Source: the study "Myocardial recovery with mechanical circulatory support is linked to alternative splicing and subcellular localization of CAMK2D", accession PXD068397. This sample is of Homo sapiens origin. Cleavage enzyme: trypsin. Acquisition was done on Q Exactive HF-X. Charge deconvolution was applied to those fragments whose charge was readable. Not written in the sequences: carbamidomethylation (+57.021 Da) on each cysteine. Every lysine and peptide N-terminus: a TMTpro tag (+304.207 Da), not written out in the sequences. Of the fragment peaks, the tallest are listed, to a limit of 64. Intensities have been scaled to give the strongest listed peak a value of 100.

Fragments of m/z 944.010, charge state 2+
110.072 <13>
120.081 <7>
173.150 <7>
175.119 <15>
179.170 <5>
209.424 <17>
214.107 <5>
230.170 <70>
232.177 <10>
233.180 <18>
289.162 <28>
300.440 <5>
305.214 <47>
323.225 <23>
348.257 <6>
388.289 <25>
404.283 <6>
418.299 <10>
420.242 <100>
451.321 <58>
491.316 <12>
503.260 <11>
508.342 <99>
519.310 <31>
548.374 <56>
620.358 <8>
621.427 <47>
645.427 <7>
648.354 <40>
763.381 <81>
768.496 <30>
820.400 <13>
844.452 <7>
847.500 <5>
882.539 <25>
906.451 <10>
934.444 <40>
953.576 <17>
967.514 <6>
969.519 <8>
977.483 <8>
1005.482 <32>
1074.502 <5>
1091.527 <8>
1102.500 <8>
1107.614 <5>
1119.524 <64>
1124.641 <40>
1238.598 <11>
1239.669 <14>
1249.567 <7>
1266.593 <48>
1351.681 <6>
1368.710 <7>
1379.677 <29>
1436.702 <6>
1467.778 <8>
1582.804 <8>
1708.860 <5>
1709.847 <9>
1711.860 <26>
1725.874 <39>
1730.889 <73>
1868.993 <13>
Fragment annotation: {"120.081": "imm F", "305.214": "cleaved tag", "420.242": "b_1", "451.321": "y_1", "491.316": "a_2", "508.342": "y_2", "519.310": "b_2", "620.358": "a_3", "621.427": "y_3", "648.354": "b_3", "763.381": "b_4", "768.496": "y_4", "820.400": "b_5", "882.539": "y_5", "906.451": "a_6", "934.444": "b_6", "953.576": "y_6", "977.483": "a_7", "1005.482": "b_7", "1091.527": "a_8", "1102.500": "b_8-NH3", "1107.614": "y_8-NH3", "1119.524": "b_8", "1124.641": "y_8", "1238.598": "a_9", "1239.669": "y_9", "1249.567": "b_9-NH3", "1266.593": "b_9", "1351.681": "y_10-NH3", "1368.710": "y_10", "1379.677": "b_10", "1436.702": "b_11", "1467.778": "y_11"}
Peptide call: DVEDGNANFLGK (near certain, 99%)
Chemical formula: C70[13C]14H133N17[15N]4O27 | Theoretical neutral mass: 1886.0031 Da | Protein match: Guanylate cyclase soluble subunit alpha-1 (GUCY1A1, Q02108) | Species: Homo sapiens